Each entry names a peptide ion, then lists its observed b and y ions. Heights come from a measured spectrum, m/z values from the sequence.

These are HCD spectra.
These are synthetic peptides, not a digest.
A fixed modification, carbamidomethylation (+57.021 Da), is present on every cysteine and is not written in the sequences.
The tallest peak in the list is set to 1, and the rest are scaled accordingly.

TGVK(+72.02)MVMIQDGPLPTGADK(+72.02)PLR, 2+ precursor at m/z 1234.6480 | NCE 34
175.119  0.26 (y1)
258.145  0.13 (b3)
288.203  0.12 (y2)
385.256  0.26 (y3)
458.261  0.20 (b4)
585.372  0.69 (y4)
589.301  0.28 (b5)
688.370  0.23 (b6)
819.410  0.07 (b7)
828.457  0.09 (y7)
932.494  0.08 (b8)
1026.558  0.58 (y9)
1236.695  0.22 (y11)
1293.716  1.00 (y12)
1408.743  0.22 (y13)
1536.802  0.25 (y14)
1649.886  0.24 (y15)
1780.926  0.27 (y16)
1879.995  0.15 (y17)

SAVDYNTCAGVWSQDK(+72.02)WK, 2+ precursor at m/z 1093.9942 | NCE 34
147.113  0.55 (y1)
159.076  0.61 (b2)
258.145  0.76 (b3)
333.192  0.47 (y2)
373.172  0.99 (b4)
533.308  0.55 (y3)
863.426  0.78 (y6)
1049.505  1.00 (y7)
1205.595  0.76 (y9)
1276.632  0.27 (y10)

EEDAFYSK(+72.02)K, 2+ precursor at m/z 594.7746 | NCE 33
147.113  0.17 (y1)
259.092  0.09 (b2)
299.166  0.01 (y4^2)
347.229  0.38 (y2)
372.700  0.03 (y5^2)
374.119  0.06 (b3)
434.261  0.78 (y3)
445.157  0.02 (b4)
597.324  1.00 (y4)
744.393  0.71 (y5)
815.430  0.24 (y6)
930.457  0.45 (y7)
1059.499  0.10 (y8)

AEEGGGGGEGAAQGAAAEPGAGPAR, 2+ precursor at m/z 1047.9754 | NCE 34
175.119  0.78 (y1)
201.087  0.07 (b2)
246.156  0.12 (y2)
330.130  0.04 (b3)
343.209  0.29 (y3)
400.230  0.12 (y4)
625.342  1.00 (y7)
744.279  0.05 (b9)
754.384  0.17 (y8)
825.421  0.21 (y9)
872.338  0.06 (b11)
896.458  0.22 (y10)
967.496  0.15 (y11)
1024.517  0.51 (y12)
1152.576  0.29 (y13)
1223.613  0.32 (y14)
1294.650  0.11 (y15)
1351.671  0.30 (y16)
1594.757  0.06 (y19)

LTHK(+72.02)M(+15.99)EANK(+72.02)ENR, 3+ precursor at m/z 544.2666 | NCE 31
175.119  0.20 (y1)
209.606  0.01 (y3^2)
215.139  0.10 (b2)
276.661  0.05 (b4^2)
289.162  0.53 (y2)
309.664  0.14 (y4^2)
350.178  0.23 (b5^2)
352.198  0.09 (b3)
366.685  0.08 (y5^2)
402.204  0.01 (y6^2)
414.700  0.39 (b6^2)
418.204  0.86 (y3)
450.218  0.15 (b7^2)
466.725  0.01 (y7^2)
507.240  0.01 (b8^2)
552.314  0.18 (b4)
607.298  0.05 (b9^2)
618.321  0.61 (y4)
699.349  0.16 (b5)
708.830  0.03 (y10^2)
728.840  0.01 (b11^2)
732.363  1.00 (y5)
759.354  0.11 (y11^2)
803.401  0.23 (y6)
828.392  0.22 (b6)
899.429  0.09 (b7)
932.443  0.09 (y7)
1013.472  0.11 (b8)
1079.479  0.01 (y8)
1213.588  0.01 (b9)
1279.595  0.01 (y9)

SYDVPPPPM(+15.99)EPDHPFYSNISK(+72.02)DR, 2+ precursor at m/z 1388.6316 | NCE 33
175.119  0.63 (y1)
366.130  1.00 (b3)
1298.638  0.33 (y10)
1435.696  0.34 (y11)
1647.776  0.21 (y13)

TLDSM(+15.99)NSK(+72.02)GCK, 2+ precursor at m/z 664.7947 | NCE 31
147.113  0.50 (y1)
215.139  0.76 (b2)
330.166  1.00 (b3)
364.165  0.83 (y3)
564.233  0.22 (b5)

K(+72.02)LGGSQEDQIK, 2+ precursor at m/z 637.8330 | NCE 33
147.113  0.04 (y1)
258.145  0.01 (b5^2)
260.197  0.03 (y2)
314.207  0.11 (b2)
371.229  0.12 (b3)
386.695  0.01 (b7^2)
388.255  0.05 (y3)
428.250  0.01 (b4)
444.209  0.01 (b8^2)
452.722  0.01 (y8^2)
503.282  0.07 (y4)
515.282  0.01 (b5)
537.775  0.01 (y10^2)
632.325  0.05 (y5)
643.341  0.01 (b6)
760.384  0.03 (y6)
772.384  0.01 (b7)
847.416  0.06 (y7)
887.411  0.02 (b8)
904.437  0.11 (y8)
961.458  1.00 (y9)
1015.469  0.01 (b9)
1074.543  0.23 (y10)
1128.553  0.01 (b10)

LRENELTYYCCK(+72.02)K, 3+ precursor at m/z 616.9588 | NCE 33
147.113  0.12 (y1)
257.143  0.01 (b4^2)
270.192  0.04 (b2)
321.664  0.07 (b5^2)
347.229  0.26 (y2)
378.206  0.02 (b6^2)
399.235  0.01 (b3)
428.730  0.13 (b7^2)
513.278  0.15 (b4)
642.321  1.00 (b5)
755.405  0.34 (b6)
856.452  0.32 (b7)
1019.516  0.23 (b8)
1182.579  0.03 (b9)

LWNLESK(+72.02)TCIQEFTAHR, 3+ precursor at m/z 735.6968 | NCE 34
175.119  0.90 (y1)
300.171  0.58 (b2)
312.178  0.27 (y2)
383.215  0.29 (y3)
414.214  0.43 (b3)
484.263  0.34 (y4)
631.331  0.54 (y5)
760.374  0.60 (y6)
888.432  1.00 (y7)
1001.516  0.52 (y8)

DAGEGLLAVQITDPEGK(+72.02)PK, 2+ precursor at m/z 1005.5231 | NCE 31
147.113  0.14 (y1)
187.071  0.12 (b2)
244.093  0.34 (b3)
244.166  0.34 (y2)
373.135  0.12 (b4)
430.157  0.19 (b5)
444.282  0.05 (y3)
501.303  0.14 (y4)
543.241  0.31 (b6)
656.325  0.22 (b7)
727.398  1.00 (y6)
826.430  0.19 (b9)
842.425  0.17 (y7)
943.473  0.55 (y8)
954.489  0.08 (b10)
1056.557  0.28 (y9)
1067.573  0.10 (b11)
1184.616  0.33 (y10)
1283.684  0.34 (y11)
1354.721  0.31 (y12)
1467.805  0.19 (y13)
1580.889  0.02 (y14)
1637.911  0.03 (y15)

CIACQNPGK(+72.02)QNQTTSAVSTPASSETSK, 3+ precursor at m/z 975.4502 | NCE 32
234.145  0.13 (y2)
274.122  0.02 (b2)
335.193  0.03 (y3)
464.235  0.05 (y4)
551.244  0.01 (b9^2)
551.267  0.06 (y5)
615.274  0.07 (b10^2)
638.299  0.04 (y6)
672.295  0.01 (b11^2)
709.336  0.03 (y7)
747.291  0.16 (b6)
806.389  0.92 (y8)
907.437  0.33 (y9)
912.435  1.00 (y18^2)
994.469  0.70 (y10)
1009.457  0.03 (b18^2)
1089.530  0.09 (y21^2)
1093.537  0.45 (y11)
1146.551  0.01 (y22^2)
1164.574  0.22 (y12)
1251.606  0.18 (y13)
1343.583  0.38 (b11)
1352.654  0.08 (y14)
1453.702  0.11 (y15)